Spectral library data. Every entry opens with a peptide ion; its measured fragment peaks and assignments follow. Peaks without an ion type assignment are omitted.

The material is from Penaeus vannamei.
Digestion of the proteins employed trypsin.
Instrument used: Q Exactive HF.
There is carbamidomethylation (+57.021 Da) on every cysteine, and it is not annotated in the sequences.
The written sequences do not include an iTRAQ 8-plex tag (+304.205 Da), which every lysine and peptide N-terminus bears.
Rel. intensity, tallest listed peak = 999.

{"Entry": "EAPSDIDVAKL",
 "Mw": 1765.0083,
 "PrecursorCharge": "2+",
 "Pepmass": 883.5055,
 "peaks": {"300.1178": [79, "int PSD"], "406.2517": [110, "a1"], "434.2480": [999, "b1"], "477.2945": [153, "a2"], "505.2845": [712, "b2"], "564.3969": [181, "y2"], "635.4355": [169, "y3"], "734.5070": [169, "y4"], "804.3941": [229, "b5"], "817.9580": [75, "b10^2"], "849.5262": [70, "y5"], "917.4863": [55, "b6"], "962.6163": [110, "y6"], "1032.5099": [213, "b7"], "1131.5699": [111, "b8"], "1202.6228": [109, "b9"], "1261.7211": [235, "y9"], "1332.7657": [118, "y10"]}}
Assignment confidence: 99%

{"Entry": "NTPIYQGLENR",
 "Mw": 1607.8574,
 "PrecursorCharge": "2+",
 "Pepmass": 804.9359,
 "peaks": {"136.0759": [176, "Y immonium"], "175.1192": [552, "y1"], "272.1354": [162, "y2-17"], "289.1616": [558, "y2"], "419.2522": [986, "b1"], "492.3062": [232, "a2"], "502.2908": [280, "b2-18"], "520.2995": [461, "b2"], "588.3130": [216, "y5"], "716.3604": [134, "y6"], "730.4426": [171, "b4"], "795.9301": [226, "parent-18^2"], "796.4296": [440, "parent-17^2"], "879.4348": [304, "y7"], "1089.5686": [999, "y9"], "1190.6222": [297, "y10"]}}
Assignment confidence: 99%

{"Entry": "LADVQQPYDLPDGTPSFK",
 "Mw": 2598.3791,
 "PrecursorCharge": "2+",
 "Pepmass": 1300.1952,
 "peaks": {"136.0758": [78, "Y immonium"], "228.1345": [58, "int VQ"], "376.1506": [85, "int PYD"], "390.2986": [78, "a1"], "418.2938": [616, "b1"], "451.3153": [401, "y1"], "489.3305": [306, "b2"], "598.3861": [105, "y2"], "604.3583": [999, "b3"], "675.4352": [72, "a4"], "703.4274": [360, "b4"], "782.4694": [615, "y4"], "831.4879": [436, "b5"], "931.5538": [82, "a6"], "940.5388": [305, "y6"], "959.5443": [618, "b6"], "1152.6191": [307, "y8"], "1265.7097": [121, "y9"], "1334.6881": [212, "b9"], "1447.7672": [126, "b10"], "1640.8483": [134, "y12"]}}
Assignment confidence: 99%

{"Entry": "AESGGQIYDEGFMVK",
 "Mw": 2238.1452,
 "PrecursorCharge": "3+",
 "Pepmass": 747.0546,
 "peaks": {"102.0557": [72, "E immonium"], "104.0533": [102, "M immonium"], "136.0760": [635, "Y immonium"], "245.0770": [165, "int DE"], "279.0963": [144, "int YD"], "302.0982": [165, "int DEG"], "376.2496": [164, "b1"], "392.1812": [59, "int IYD"], "408.1405": [82, "int YDE"], "451.3163": [999, "y1"], "465.1648": [66, "int YDEG"], "505.2905": [167, "b2"], "550.3855": [528, "y2"], "592.3226": [91, "b3"], "649.3507": [81, "b4"], "681.4279": [303, "y3"], "706.3662": [116, "b5"], "806.4355": [82, "a6"], "828.4960": [84, "y4"], "834.4261": [813, "b6"], "885.5209": [145, "y5"], "947.5098": [472, "b7"], "1110.5686": [138, "b8"], "1129.5902": [62, "y7"], "1225.5962": [123, "b9"], "1411.6602": [97, "b11"]}}
Assignment confidence: 99%

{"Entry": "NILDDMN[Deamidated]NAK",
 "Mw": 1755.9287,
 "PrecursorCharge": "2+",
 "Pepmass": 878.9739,
 "peaks": {"419.2517": [999, "b1"], "451.3163": [821, "y1"], "504.3416": [212, "a2"], "522.3554": [146, "y2"], "532.3378": [425, "b2"], "636.3975": [204, "y3"], "645.4209": [199, "b3"], "760.4442": [246, "b4"], "870.4676": [124, "parent-17^2"], "875.4759": [331, "b5"], "882.4590": [104, "y5"], "1121.5350": [169, "b7"], "1225.6202": [141, "y8"], "1235.5713": [145, "b8"], "1306.6129": [106, "b9"]}}
Assignment confidence: 98%